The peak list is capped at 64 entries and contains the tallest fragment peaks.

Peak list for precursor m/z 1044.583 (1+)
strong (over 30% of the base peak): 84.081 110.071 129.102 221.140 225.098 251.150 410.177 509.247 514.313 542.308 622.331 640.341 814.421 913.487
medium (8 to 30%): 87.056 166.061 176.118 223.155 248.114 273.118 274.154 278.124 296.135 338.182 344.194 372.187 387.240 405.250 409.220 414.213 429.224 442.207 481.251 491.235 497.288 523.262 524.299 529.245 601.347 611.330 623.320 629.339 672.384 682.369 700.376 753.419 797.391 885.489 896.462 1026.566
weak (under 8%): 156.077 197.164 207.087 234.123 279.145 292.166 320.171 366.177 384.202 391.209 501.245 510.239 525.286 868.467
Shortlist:
#1 KYIHSANVL (secure, 99%)
PTMs: none; Share of listed intensity explained: 75%; Backbone bonds with an ion: 7 of 8; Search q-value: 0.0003; Neutral mass: 1043.576 Da; Order not shown by the fragments: K1-Y2
Peak assignments: 640.341 y_6, 753.419 y_7, 292.166 b_2, 405.250 b_3, 542.308 b_4, 629.339 b_5, 700.376 b_6, 814.421 b_7, 913.487 b_8, 622.331 y_6-H2O, 623.320 y_6-NH3, 524.299 b_4-H2O, 525.286 b_4-NH3, 611.330 b_5-H2O, 682.369 b_6-H2O, 797.391 b_7-NH3, 896.462 b_8-NH3, 514.313 a_4, 601.347 a_5, 672.384 a_6, 885.489 a_8, 1026.566 prec-H2O, 207.087 HS-H2O internal, 223.155 IH-CO internal, 225.098 HS internal, 251.150 IH internal, 273.118 SAN internal, 278.124 HSA-H2O internal, 296.135 HSA internal, 320.171 IHS-H2O internal, 338.182 IHS internal, 372.187 SANV internal, 409.220 IHSA internal, 410.177 HSAN internal, 414.213 YIH internal, 501.245 YIHS internal, 84.081 K-NH3 immonium, 87.056 N immonium, 110.071 H immonium

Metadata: This sample is of Homo sapiens origin. Protease treatment was omitted before the peptides were measured. The instrument used was Q Exactive.